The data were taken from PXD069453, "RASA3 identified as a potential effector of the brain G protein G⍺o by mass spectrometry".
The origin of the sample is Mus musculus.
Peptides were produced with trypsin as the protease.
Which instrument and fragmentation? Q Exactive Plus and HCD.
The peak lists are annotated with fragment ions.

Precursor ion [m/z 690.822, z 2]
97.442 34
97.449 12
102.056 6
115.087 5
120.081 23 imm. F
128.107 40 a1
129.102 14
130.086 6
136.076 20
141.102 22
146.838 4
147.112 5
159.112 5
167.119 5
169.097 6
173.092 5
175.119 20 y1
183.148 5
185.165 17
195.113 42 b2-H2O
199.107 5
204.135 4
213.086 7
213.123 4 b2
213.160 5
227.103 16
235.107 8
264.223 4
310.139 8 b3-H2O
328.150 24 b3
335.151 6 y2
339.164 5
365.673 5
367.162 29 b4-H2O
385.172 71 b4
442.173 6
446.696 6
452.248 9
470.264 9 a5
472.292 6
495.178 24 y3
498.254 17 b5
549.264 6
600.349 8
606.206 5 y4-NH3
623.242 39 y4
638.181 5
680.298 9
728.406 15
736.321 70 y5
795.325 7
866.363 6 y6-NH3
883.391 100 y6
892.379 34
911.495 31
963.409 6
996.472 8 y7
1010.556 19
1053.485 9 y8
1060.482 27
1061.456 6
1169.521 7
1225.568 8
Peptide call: (ac)-LGDGLFLQC(cam)C(cam)R (probable, 90%)
Mods: acetylation on the N-terminus, carbamidomethylation on C9 and carbamidomethylation on C10; Formula: C58H93N17O18S2; Matched intensity: 56%; Protein's organism: Mus musculus; Order not shown by the fragments: L1-G2